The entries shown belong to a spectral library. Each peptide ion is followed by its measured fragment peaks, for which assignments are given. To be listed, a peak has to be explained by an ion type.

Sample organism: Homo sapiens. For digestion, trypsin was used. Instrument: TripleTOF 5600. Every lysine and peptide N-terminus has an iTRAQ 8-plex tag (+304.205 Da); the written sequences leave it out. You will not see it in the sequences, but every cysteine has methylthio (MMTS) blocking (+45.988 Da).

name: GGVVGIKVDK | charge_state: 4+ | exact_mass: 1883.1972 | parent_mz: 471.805
#,m/e,height (%),assignment
1,305.211,43,intact tag
2,362.235,20,b1
3,391.258,5,a2
4,419.254,71,b2
5,451.315,67,y1
6,490.328,38,a3
7,518.321,100,b3
8,549.366,8,y4^2+
9,566.341,31,y2
10,603.405,15,GIK internal
11,610.404,7,b7^2+
12,617.385,15,b4
13,648.399,5,y3-17
14,665.404,10,y3
15,674.410,44,b5
16,1267.804,10,y6
Est. probability: 99%